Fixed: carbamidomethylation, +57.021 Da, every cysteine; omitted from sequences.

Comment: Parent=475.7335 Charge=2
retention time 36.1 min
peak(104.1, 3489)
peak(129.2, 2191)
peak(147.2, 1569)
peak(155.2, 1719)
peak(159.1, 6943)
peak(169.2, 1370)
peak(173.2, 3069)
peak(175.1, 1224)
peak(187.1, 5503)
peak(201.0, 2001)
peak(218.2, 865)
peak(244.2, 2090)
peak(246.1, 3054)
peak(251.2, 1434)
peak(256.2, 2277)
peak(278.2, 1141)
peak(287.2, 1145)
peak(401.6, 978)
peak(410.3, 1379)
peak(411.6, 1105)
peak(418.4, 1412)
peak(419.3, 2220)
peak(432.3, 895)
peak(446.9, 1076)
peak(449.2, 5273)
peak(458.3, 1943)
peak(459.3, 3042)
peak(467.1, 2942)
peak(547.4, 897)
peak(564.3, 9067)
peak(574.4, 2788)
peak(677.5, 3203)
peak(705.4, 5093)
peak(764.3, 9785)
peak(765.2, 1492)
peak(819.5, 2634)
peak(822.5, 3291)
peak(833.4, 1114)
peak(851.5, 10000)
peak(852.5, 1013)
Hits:
#1 VSSIDGNMK [near certain]
Modified residues: none
Bonds covered: 7 of 8
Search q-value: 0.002
Precursor neutral mass: 949.452 Da
What each peak is: 851.5 = y8; 764.3 = y7; 564.3 = y5; 159.1 = a2; 187.1 = b2; 449.2 = y4; 104.1 = imm. M; 677.5 = y6; 246.1 = a3; 256.2 = b3-H2O; 129.2 = y1-H2O; 147.2 = y1; 765.2 = y7 isotope; 169.2 = b2-H2O; 278.2 = y2; 833.4 = y8-H2O; 852.5 = y8 isotope; 432.3 = y4-NH3

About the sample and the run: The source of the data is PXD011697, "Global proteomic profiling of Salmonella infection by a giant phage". Conditions of this sample: organism: Salmonella enterica serovar Typhimurium; material: cells; medium: M9CA medium with glucose. Proteins were proteolysed with trypsin. Mass spectrometer: Orbitrap Fusion Lumos. Expect fragment mass errors of up to 0.5 m/z.